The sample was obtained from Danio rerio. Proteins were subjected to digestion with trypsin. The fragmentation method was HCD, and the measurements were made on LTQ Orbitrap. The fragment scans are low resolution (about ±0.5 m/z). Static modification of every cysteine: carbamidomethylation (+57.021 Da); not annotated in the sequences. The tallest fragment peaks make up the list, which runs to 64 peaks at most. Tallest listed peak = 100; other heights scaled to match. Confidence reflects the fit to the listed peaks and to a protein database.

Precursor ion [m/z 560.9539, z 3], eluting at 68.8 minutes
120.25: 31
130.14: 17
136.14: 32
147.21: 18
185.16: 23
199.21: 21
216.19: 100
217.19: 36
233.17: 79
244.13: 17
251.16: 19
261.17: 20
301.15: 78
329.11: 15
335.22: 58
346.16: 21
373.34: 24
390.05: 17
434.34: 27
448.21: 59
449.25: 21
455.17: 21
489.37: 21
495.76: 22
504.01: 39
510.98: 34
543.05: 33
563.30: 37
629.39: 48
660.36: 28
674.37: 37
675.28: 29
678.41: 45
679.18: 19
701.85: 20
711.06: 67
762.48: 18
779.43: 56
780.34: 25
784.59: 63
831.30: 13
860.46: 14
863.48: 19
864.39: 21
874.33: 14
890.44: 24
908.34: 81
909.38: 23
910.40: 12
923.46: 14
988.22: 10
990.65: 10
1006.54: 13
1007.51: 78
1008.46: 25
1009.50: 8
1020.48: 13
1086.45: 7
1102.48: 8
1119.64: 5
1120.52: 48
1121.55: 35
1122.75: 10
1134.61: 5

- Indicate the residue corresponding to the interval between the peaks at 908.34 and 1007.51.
  Spacing 99.17 -> valine (V), residue mass 99.07.

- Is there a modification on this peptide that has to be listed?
  No, there is none to report.

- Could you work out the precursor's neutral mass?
  Applying (m/z − 1.00728) × 3 yields 1679.840 Da.

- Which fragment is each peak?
  120.25 → imm. F
130.14 → y1-NH3
136.14 → imm. Y
147.21 → y1
233.17 → a2
261.17 → b2
335.22 → y3
434.34 → y4
455.17 → y8 2+
563.30 → y5
629.39 → y11 2+
660.36 → y6-H2O
674.37 → b5
678.41 → y6
701.85 → y12-H2O 2+
711.06 → y12 2+
779.43 → y7
780.34 → y7 isotope
784.59 → y13 2+
890.44 → y8-H2O
908.34 → y8
909.38 → y8 isotope
1007.51 → y9
1008.46 → y9 isotope
1102.48 → y10-H2O
1120.52 → y10
1121.55 → y10 isotope

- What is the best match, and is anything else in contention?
  LFYHIVETDEVSTK (99%)

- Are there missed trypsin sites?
  Missed sites: 0.